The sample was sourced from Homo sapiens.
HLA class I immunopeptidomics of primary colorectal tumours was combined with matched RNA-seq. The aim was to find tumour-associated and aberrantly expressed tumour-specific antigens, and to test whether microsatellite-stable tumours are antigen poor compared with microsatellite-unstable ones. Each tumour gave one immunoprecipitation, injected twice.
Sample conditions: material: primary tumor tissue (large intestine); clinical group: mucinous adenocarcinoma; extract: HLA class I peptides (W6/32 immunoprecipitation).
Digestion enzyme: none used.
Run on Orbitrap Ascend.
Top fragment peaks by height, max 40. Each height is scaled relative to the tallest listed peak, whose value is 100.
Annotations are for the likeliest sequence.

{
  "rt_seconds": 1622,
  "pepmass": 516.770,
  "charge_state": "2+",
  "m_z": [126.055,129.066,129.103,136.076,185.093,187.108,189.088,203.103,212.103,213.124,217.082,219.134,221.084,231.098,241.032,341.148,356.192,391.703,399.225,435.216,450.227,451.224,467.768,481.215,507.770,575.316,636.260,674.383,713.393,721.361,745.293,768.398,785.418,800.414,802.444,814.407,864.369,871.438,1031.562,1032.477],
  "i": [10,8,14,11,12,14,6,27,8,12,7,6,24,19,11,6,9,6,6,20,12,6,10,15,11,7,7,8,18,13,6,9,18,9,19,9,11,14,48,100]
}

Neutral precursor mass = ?
1031.525 Da [(m/z − 1.00728) × 2].

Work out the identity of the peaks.
y2 +SI 219.134; y5 +NKN 575.316; y6 +V 674.383; y7 +Q 802.444; b2 +TE 231.098; b7 814.407; b8 2+ +S 451.224; y7-NH3 785.418; b3-H2O 341.148; a2 203.103; prec-H2O 2+ 507.770

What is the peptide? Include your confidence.
- TEQVNKNSI	0.99

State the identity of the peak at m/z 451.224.
The signal at m/z 451.224 is annotated b8 2+: the first 8 residues (TEQVNKNS), charge 2+.